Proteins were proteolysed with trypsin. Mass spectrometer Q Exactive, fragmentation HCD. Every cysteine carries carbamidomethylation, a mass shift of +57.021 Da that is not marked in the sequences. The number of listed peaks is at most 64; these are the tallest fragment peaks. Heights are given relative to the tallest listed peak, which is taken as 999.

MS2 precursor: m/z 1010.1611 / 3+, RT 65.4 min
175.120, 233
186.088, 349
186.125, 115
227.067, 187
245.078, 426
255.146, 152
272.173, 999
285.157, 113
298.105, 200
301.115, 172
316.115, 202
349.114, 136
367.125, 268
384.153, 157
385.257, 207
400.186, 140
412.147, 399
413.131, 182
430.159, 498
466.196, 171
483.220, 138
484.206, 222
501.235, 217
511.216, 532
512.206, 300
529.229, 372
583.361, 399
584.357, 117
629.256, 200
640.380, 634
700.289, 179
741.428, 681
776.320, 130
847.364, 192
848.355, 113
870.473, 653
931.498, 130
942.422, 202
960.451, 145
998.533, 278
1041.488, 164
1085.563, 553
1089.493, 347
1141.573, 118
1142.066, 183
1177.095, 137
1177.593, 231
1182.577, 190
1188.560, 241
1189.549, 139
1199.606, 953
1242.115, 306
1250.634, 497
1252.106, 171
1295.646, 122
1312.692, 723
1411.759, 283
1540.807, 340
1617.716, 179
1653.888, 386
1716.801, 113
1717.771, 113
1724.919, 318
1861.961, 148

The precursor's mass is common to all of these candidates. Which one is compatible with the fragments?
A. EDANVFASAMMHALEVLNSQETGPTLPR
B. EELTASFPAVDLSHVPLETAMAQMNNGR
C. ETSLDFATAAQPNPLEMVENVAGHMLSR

The answer is A, EDANVFASAMMHALEVLNSQETGPTLPR. Count of matched b and y ions: 24 for A, 2 for B and 3 for C.

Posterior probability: 0.99
Assignments: y1 175.120; int. AN 186.088; b2-H2O 227.067; b2 245.078; y2-NH3 255.146; y2 272.173; int. ANV 285.157; b3-H2O 298.105; int. DAN 301.115; b3 316.115; y3 385.257; int. DANV 400.186; b4-H2O 412.147; b4-NH3 413.131; b4 430.159; a5 501.235; b5-H2O 511.216; b5-NH3 512.206; b5 529.229; y5 583.361; y6 640.380; y7 741.428; y8 870.473; y17++ 931.498; y9 998.533; y10 1085.563; y21++ 1141.573; y21++ isotope 1142.066; y22++ 1177.095; y22++ isotope 1177.593; y11-NH3 1182.577; y11 1199.606; y23-NH3++ 1242.115; y23++ 1250.634; y12 1312.692; y13 1411.759; y14 1540.807; b15 1617.716; y15 1653.888; y16 1724.919